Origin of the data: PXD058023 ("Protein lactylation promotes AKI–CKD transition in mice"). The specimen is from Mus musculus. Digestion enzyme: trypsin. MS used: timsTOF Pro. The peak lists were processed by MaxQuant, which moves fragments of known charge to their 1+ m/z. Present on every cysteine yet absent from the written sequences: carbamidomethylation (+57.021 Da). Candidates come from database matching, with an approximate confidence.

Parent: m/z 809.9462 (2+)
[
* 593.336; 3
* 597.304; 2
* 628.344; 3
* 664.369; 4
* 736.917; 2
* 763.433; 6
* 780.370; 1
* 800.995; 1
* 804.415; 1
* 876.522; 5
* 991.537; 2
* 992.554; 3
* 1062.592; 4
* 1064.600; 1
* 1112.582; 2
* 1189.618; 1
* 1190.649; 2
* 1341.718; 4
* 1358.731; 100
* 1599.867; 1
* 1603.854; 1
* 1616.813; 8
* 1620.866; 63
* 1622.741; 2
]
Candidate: FLPAQADIVATK(+86.04)MK
Probability correct: 75%
Not ruled out: FLPAQADIVATKMK(+86.04) (confidence 15%)
The fragments leave the site open.
From protein: Amino acid transporter heavy chain SLC3A2 (Slc3a2, P10852) | Protein positions: 212-225 | Species: Mus musculus
Fragment annotation for the first candidate:
  593.336 y(4)
  628.344 b(6)
  664.369 y(5)
  763.433 y(6)
  876.522 y(7)
  991.537 y(8)
  1062.592 y(9)
  1190.649 y(10)
  1341.718 b(12)
  1358.731 y(12)